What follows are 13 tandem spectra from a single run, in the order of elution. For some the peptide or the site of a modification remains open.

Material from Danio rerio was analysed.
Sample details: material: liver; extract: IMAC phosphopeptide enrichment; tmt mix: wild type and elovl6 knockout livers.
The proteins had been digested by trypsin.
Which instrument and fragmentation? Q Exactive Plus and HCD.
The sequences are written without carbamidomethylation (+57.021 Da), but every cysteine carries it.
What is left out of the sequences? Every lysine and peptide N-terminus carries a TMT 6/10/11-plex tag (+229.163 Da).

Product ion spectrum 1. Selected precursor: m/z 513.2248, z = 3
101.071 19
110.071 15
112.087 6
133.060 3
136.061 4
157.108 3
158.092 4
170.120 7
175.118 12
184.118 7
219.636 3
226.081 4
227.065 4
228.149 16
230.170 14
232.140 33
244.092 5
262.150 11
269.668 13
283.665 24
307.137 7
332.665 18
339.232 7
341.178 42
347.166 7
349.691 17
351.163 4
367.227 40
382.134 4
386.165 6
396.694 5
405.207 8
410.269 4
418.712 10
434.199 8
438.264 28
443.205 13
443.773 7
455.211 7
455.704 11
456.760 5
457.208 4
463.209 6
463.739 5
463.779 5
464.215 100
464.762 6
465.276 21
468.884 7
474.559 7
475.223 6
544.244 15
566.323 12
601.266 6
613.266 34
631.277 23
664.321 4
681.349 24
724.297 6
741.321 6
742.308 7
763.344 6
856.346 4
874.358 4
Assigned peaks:
175.118 y1
232.140 y2
347.166 y3
475.223 y4
367.227 b1
184.118 b1++
438.264 b2
219.636 b2++
566.323 b3
283.665 b3++
681.349 b4
341.178 b4++
405.207 b5++
157.108 y1-H2O
158.092 y1-NH3
544.244 y5-H3PO4
631.277 y6-H3PO4
874.358 y8-H3PO4
664.321 b4-NH3
332.665 b4-NH3++
396.694 b5-NH3++
339.232 a1
410.269 a2
244.092 internal QD
101.071 imm Q
110.071 imm H
112.087 imm R-NH3
230.170 whole tag
Match: HAQDQSS[Phospho]QDGR
Estimated confidence: 0.90
Other contenders: HAQDQS[Phospho]SQDGR - 0.05
PTMs: phosphorylation on S7
Calculated monoisotopic mass: 1536.6521 Da
Protein: Zinc finger protein 462 isoform X1 (znf462, A0AC58IBT6)
Position in protein: 739-749
Taxon: Danio rerio
Neutral mass: 1536.653 Da

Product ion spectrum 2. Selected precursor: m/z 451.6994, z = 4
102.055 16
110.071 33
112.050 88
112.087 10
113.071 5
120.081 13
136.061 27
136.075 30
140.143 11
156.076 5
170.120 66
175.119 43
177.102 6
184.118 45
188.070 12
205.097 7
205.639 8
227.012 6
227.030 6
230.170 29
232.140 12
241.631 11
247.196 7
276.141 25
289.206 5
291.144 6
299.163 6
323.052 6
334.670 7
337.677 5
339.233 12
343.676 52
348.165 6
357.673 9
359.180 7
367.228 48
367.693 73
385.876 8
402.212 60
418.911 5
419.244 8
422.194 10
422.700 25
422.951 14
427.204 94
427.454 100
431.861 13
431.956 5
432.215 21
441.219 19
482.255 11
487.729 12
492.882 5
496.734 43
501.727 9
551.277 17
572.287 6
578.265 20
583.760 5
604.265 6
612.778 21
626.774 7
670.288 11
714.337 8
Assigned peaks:
175.119 y1
441.219 y3
299.163 y4++
367.693 y5++
432.215 y6++
496.734 y7++
578.265 y8++
367.228 b1
184.118 b1++
482.255 b2
241.631 b2++
359.180 y5-NH3++
487.729 y7-H2O++
612.778 y9-H3PO4++
670.288 y10-H3PO4++
551.277 b3-H3PO4
276.141 b3-H3PO4++
714.337 b4-H3PO4
357.673 b4-H3PO4++
422.194 b5-H3PO4++
339.233 a1
427.204 parent-H3PO4++++
102.055 imm E
110.071 imm H
112.087 imm R-NH3
136.075 imm Y
230.170 whole tag
427.454 parent-H3PO4++++ isotope
Match: HDS[Phospho]YEEHRHER
Estimated confidence: 0.99
PTMs: phosphorylation on S3
Calculated monoisotopic mass: 1802.7689 Da
Protein: Protein PRRC2B isoform X1 (prrc2b, A0A8M2BJD6)
Position in protein: 803-813
Taxon: Danio rerio
Neutral mass: 1802.768 Da

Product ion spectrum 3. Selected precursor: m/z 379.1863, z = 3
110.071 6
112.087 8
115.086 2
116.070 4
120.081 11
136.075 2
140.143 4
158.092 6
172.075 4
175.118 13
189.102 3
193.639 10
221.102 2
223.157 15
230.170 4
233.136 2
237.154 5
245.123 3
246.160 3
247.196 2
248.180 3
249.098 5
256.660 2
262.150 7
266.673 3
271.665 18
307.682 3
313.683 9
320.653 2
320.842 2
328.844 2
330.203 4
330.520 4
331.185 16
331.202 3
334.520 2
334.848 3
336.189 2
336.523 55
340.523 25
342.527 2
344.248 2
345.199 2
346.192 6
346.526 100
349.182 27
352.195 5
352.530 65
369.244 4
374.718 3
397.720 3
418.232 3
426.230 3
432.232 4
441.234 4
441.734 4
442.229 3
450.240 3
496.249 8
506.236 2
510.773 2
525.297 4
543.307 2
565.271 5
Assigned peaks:
175.118 y1
262.150 y2
349.182 y3
496.249 y4
193.639 b1++
237.154 b2++
320.653 b3++
158.092 y1-NH3
245.123 y2-NH3
565.271 y5-H3PO4
271.665 b3-H3PO4++
345.199 b4-H3PO4++
432.232 b6-H3PO4++
346.526 parent-H3PO4+++
112.087 imm R-NH3
120.081 imm F
230.170 whole tag
Match: RSS[Phospho]FSSR
Estimated confidence: 0.95
PTMs: phosphorylation on S3
Calculated monoisotopic mass: 1134.5386 Da
Protein: Protein transport protein sec16 (sec16a, A0A8M3B225)
Position in protein: 1160-1166
Taxon: Danio rerio
Neutral mass: 1134.537 Da

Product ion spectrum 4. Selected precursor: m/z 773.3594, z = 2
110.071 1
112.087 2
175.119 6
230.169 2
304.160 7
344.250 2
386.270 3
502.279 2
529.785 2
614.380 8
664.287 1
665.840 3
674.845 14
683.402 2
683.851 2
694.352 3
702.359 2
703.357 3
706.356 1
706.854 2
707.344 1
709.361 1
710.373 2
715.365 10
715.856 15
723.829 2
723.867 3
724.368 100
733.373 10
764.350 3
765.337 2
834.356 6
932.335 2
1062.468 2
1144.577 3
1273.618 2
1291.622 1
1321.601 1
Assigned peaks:
175.119 y1
304.160 y2
664.287 y6
765.337 y7
932.335 y8
386.270 b1
614.380 b3
834.356 y8-H3PO4
1062.468 y10-H3PO4
683.402 b4-H3PO4
1144.577 b9-H3PO4
1273.618 b10-H3PO4
724.368 parent-H3PO4++
764.350 parent-H2O++
112.087 imm R-NH3
230.169 whole tag
Match: RLDS[Phospho]TGSSEER
Estimated confidence: 0.98
PTMs: phosphorylation on S4
Calculated monoisotopic mass: 1544.7035 Da
Protein: Biorientation of chromosomes in cell division protein 1-like 1 isoform X1 (bod1l1, A0A8M3B8C2)
Position in protein: 616-626
Taxon: Danio rerio
Neutral mass: 1544.704 Da

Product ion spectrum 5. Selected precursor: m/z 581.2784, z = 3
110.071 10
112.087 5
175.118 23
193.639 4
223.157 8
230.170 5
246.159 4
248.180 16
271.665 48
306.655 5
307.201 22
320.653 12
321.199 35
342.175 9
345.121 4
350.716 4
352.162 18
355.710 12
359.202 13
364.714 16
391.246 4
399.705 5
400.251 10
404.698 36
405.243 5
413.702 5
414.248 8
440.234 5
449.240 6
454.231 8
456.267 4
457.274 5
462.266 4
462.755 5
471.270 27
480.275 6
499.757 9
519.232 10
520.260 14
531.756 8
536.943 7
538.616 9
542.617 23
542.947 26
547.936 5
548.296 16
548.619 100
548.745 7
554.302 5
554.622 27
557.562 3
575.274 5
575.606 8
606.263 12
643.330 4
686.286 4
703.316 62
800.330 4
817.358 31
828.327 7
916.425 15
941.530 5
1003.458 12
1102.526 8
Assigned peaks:
175.118 y1
359.202 y3
519.232 y4
606.263 y5
703.316 y6
352.162 y6++
817.358 y7
916.425 y8
1003.458 y9
1102.526 y10
193.639 b1++
320.653 b3++
413.702 b5++
520.260 b7++
342.175 y3-NH3
686.286 y6-NH3
800.330 y7-NH3
271.665 b3-H3PO4++
321.199 b4-H3PO4++
364.714 b5-H3PO4++
404.698 b5-H2O++
414.248 b6-H3PO4++
454.231 b6-H2O++
941.530 b7-H3PO4
471.270 b7-H3PO4++
643.330 b10-H3PO4++
548.619 parent-H3PO4+++
575.274 parent-H2O+++
575.606 parent-NH3+++
345.121 internal PSC
112.087 imm R-NH3
230.170 whole tag
Match: RSS[Phospho]VSVNPSCPSR
Estimated confidence: 0.90
Other contenders: RS[Phospho]SVSVNPSCPSR - 0.10
PTMs: phosphorylation on S3
Calculated monoisotopic mass: 1740.8181 Da
Protein: P2R1A-PPP2R2A-interacting phosphatase regulator 1 (LOC101883815, A0A8M3AWQ6)
Position in protein: 44-56
Taxon: Danio rerio
Neutral mass: 1740.813 Da

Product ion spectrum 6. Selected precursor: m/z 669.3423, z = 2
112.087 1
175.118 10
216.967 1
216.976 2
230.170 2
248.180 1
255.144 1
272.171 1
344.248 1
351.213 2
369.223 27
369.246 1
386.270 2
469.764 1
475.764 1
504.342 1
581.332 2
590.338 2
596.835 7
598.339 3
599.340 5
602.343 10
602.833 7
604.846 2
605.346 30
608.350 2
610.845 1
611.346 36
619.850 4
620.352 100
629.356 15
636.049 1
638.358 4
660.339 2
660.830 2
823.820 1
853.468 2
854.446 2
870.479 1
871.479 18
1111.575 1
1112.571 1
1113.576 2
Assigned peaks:
175.118 y1
272.171 y2
369.223 y3
386.270 b1
602.343 b3
255.144 y2-NH3
351.213 y3-H2O
638.358 y6-H3PO4
871.479 b6-H3PO4
620.352 parent-H3PO4++
660.339 parent-H2O++
660.830 parent-NH3++
112.087 imm R-NH3
230.170 whole tag
Match: RTDLSS[Phospho]PPR
Estimated confidence: 0.90
Other contenders: RTDLS[Phospho]SPPR - 0.10
PTMs: phosphorylation on S6
Calculated monoisotopic mass: 1336.6703 Da
Protein: Serine/arginine repetitive matrix protein 1 (srrm1, E7F1X7)
Position in protein: 371-379
Taxon: Danio rerio
Neutral mass: 1336.670 Da

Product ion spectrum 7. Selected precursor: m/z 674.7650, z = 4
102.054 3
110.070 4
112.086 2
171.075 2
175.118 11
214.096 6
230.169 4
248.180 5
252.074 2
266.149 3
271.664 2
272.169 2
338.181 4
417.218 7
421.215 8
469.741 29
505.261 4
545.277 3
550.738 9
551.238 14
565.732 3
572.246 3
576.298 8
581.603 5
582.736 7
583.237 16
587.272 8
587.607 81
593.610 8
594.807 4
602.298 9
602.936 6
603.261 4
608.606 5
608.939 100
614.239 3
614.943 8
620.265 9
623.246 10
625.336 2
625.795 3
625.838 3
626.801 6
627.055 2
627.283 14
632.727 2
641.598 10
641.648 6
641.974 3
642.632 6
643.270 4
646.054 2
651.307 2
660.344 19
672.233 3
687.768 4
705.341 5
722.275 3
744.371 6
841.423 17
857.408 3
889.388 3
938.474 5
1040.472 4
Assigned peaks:
175.118 y1
417.218 y5
545.277 y6
602.298 y7
744.371 y9
841.423 y10
421.215 y10++
938.474 y11
469.741 y11++
505.261 b2
576.298 b3
705.341 b4
889.388 b6-H3PO4
266.149 internal PPA
102.054 imm E
112.086 imm R-NH3
230.169 whole tag
Match: M[Oxidation]QAES[Phospho]DDS[Phospho]GDESTPPAAGQGGGAR
Estimated confidence: 0.55
Other contenders: M[Oxidation]QAES[Phospho]DDSGDEST[Phospho]PPAAGQGGGAR - 0.10; M[Oxidation]QAES[Phospho]DDSGDES[Phospho]TPPAAGQGGGAR - 0.10; M[Oxidation]QAESDDS[Phospho]GDEST[Phospho]PPAAGQGGGAR - 0.05; none of these - 0.20
Neutral mass: 2695.031 Da

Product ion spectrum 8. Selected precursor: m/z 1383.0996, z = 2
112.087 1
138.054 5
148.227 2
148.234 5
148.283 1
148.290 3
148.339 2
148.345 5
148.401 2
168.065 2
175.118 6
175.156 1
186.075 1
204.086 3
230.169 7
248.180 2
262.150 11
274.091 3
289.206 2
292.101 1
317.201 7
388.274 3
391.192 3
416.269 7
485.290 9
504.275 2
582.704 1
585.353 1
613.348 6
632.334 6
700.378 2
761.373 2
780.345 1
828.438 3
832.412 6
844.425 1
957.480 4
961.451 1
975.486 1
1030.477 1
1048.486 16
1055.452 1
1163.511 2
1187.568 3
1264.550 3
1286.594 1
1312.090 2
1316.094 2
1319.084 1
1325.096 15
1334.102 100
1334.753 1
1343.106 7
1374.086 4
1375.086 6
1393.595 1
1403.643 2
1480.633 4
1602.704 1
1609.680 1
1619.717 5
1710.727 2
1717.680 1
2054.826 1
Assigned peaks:
175.118 y1
262.150 y2
391.192 y3
504.275 y4
632.334 y5
761.373 y6
832.412 y7
961.451 y8
1048.486 y9
1163.511 y10
1264.550 y11
1393.595 y12
1480.633 y13
1609.680 y14
1710.727 y15
317.201 b1
416.269 b2
1055.452 b7
1717.680 b13
1030.477 y9-H2O
485.290 b3-H3PO4
613.348 b4-H3PO4
700.378 b5-H3PO4
780.345 b5-H2O
828.438 b6-H3PO4
957.480 b7-H3PO4
1187.568 b9-H3PO4
1403.643 b11-H3PO4
1619.717 b13-H3PO4
289.206 a1
388.274 a2
1334.102 parent-H3PO4++
1374.086 parent-H2O++
112.087 imm R-NH3
230.169 whole tag
Match: SVS[Phospho]QSQETESETDSEAEQIESR
Estimated confidence: 0.98
PTMs: phosphorylation on S3
Calculated monoisotopic mass: 2764.1763 Da
Protein: Perilipin (plin2, F1QWT0)
Position in protein: 303-324
Taxon: Danio rerio
Neutral mass: 2764.185 Da

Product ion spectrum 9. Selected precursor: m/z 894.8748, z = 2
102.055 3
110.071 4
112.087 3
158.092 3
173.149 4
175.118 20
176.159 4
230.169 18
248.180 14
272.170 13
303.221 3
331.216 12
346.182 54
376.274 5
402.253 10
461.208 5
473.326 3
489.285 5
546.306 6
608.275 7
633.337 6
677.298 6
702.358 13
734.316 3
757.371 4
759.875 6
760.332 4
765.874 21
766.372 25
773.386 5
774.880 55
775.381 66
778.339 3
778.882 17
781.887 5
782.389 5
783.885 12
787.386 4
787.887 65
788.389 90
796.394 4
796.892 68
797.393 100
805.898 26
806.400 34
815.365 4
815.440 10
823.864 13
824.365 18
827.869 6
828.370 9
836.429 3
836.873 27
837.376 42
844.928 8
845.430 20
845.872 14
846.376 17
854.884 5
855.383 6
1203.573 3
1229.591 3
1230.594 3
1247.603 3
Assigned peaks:
175.118 y1
346.182 y3
461.208 y4
608.275 y5
331.216 b1
402.253 b2
489.285 b3
546.306 b4
633.337 b5
158.092 y1-NH3
677.298 y6-H3PO4
778.339 y7-H3PO4
702.358 b6-H3PO4
815.440 b7-H3PO4
303.221 a1
112.087 imm R-NH3
230.169 whole tag
Match: TASGSS[Phospho]ITS[Phospho]FDGNR
Estimated confidence: 0.90
PTMs: phosphorylation on S6 and phosphorylation on S9
Calculated monoisotopic mass: 1787.7331 Da
Protein: Protein NDRG1a isoform X1 (ndrg1a, A0AC58HZ95)
Position in protein: 327-340
Taxon: Danio rerio
Neutral mass: 1787.735 Da

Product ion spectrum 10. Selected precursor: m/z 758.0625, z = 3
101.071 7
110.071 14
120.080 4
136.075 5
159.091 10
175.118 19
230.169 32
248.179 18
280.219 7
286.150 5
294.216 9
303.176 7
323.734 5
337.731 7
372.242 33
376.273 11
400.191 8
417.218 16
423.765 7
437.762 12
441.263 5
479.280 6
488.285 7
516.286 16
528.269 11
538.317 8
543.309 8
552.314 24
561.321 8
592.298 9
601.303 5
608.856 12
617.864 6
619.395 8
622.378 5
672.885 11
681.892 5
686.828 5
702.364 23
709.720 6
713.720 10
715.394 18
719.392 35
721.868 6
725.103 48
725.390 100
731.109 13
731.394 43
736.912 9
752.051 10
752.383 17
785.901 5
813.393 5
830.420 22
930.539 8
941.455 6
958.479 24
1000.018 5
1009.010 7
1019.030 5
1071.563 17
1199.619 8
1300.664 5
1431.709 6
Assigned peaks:
175.118 y1
303.176 y2
417.218 y3
516.286 y4
702.364 y5
830.420 y6
958.479 y7
1071.563 y8
1199.619 y9
1300.664 y10
1431.709 y11
294.216 b1++
337.731 b2++
601.303 b6++
721.868 b8++
785.901 b9++
286.150 y2-NH3
400.191 y3-NH3
813.393 y6-NH3
941.455 y7-NH3
372.242 b3-H3PO4++
437.762 b4-H3PO4++
488.285 b5-H3PO4++
528.269 b5-H2O++
552.314 b6-H3PO4++
592.298 b6-H2O++
608.856 b7-H3PO4++
672.885 b8-H3PO4++
736.912 b9-H3PO4++
752.051 parent-H2O+++
752.383 parent-NH3+++
101.071 imm Q
159.091 imm W
230.169 whole tag
Match: KSS[Phospho]MTQLQQWVNQR
Estimated confidence: 0.95
PTMs: phosphorylation on S3
Calculated monoisotopic mass: 2271.1601 Da
Protein: Pleckstrin homology domain-containing family A member 6 isoform X1 (plekha6, A0AC58GSS8)
Position in protein: 371-384
Taxon: Danio rerio
Neutral mass: 2271.166 Da

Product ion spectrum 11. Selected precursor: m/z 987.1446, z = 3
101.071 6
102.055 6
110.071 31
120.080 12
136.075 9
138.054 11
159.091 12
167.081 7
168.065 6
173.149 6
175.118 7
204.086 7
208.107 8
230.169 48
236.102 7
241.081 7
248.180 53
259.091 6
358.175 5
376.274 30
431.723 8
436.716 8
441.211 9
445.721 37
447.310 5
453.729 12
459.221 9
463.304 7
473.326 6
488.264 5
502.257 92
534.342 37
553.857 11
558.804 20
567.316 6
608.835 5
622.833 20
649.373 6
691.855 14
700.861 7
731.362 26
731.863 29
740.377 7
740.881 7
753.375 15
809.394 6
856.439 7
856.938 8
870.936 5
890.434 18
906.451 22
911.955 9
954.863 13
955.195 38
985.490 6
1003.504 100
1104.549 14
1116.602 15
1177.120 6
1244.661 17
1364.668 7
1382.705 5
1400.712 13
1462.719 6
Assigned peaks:
376.274 y1
534.342 y3
649.373 y4
809.394 y5
906.451 y6
453.729 y6++
1104.549 y8
1364.668 y10
731.362 y11++
753.375 b5
890.434 b6
445.721 b6++
1116.602 b8
558.804 b8++
1244.661 b9
622.833 b9++
985.490 y7-H2O
436.716 b6-H2O++
1400.712 b11-H3PO4
700.861 b11-H3PO4++
358.175 internal PPY
459.221 internal PPYT
101.071 imm Q
110.071 imm H
120.080 imm F
136.075 imm Y
230.169 whole tag
731.863 y11++ isotope
Match: MGFTSHLLQSS[Phospho]PPYTPPCDGTK
Estimated confidence: 0.80
Other contenders: MGFTSHLLQS[Phospho]SPPYTPPCDGTK - 0.20
Protein: Nipped-B-like protein A (nipbla, F5HSE3)
Position in protein: 235-256
Taxon: Danio rerio
Neutral mass: 2958.412 Da

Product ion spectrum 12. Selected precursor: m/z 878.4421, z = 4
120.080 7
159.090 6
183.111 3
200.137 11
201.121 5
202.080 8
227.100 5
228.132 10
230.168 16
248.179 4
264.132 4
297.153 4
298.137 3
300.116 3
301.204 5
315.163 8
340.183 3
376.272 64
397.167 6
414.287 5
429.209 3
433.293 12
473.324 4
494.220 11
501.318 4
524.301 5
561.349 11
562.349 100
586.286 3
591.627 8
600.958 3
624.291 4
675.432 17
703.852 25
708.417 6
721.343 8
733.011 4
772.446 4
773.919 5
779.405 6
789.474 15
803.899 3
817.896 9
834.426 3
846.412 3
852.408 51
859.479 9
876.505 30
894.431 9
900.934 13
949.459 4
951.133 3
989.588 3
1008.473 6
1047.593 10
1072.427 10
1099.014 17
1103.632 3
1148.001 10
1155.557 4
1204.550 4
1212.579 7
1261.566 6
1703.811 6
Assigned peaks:
376.272 y1
562.349 y2
675.432 y3
789.474 y4
876.505 y5
989.588 y6
1103.632 y7
301.204 b1
414.287 b2
501.318 b3
779.405 b5
894.431 b6
1008.473 b7
703.852 b10++
817.896 b12++
1148.001 b18++
1204.550 b19++
1261.566 b20++
772.446 y4-NH3
859.479 y5-NH3
1703.811 b13-H3PO4
852.408 b13-H3PO4++
900.934 b14-H3PO4++
949.459 b15-H3PO4++
1099.014 b18-H3PO4++
1155.557 b19-H3PO4++
1212.579 b20-H3PO4++
473.324 a3
183.111 internal LS-H2O
200.137 internal NL-CO
201.121 internal LS
202.080 internal SN
228.132 internal NL
297.153 internal NIS-H2O
300.116 internal PSD
315.163 internal NIS
397.167 internal PPSD
494.220 internal PPPSD
624.291 internal PPSDIN
159.090 imm W
230.168 whole tag
Match: ALSYDDNLERPMS[Phospho]PPPSDINISNLWK
Estimated confidence: 0.99
PTMs: phosphorylation on S13
Calculated monoisotopic mass: 3509.7308 Da
Neutral mass: 3509.739 Da

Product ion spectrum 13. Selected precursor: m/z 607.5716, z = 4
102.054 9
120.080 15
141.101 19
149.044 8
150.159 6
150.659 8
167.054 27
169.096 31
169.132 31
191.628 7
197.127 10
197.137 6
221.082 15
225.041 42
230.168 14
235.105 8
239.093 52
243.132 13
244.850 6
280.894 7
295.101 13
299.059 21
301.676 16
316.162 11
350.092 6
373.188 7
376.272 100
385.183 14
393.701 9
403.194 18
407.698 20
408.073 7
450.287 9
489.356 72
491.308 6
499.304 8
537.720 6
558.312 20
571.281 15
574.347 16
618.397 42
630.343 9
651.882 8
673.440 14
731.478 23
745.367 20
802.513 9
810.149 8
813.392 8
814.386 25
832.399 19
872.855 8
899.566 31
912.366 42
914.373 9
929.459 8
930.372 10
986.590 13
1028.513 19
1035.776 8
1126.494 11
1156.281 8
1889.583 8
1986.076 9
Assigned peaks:
376.272 y1
489.356 y2
618.397 y3
731.478 y4
802.513 y5
899.566 y6
450.287 y6++
986.590 y7
930.372 b6
1126.494 b8
499.304 b3-H3PO4
630.343 b4-H3PO4
745.367 b5-H3PO4
832.399 b6-H3PO4
912.366 b6-H2O
929.459 b7-H3PO4
1028.513 b8-H3PO4
141.101 internal PA-CO
169.096 internal PA
169.132 internal PV-CO
197.127 internal PV
235.105 internal FS
243.132 internal LE
316.162 internal PAF
403.194 internal PAFS
571.281 internal PAFSPA
102.054 imm E
120.080 imm F
230.168 whole tag
Match: SLS[Phospho]MDSPVPAFSPALELK
Estimated confidence: 0.70
Other contenders: S[Phospho]LSMDSPVPAFSPALELK - 0.25
Protein: Zinc finger and BTB domain-containing protein 21 isoform X1 (zbtb21, A0A8N7TFD6)
Position in protein: 340-357
Taxon: Danio rerio
Neutral mass: 2426.257 Da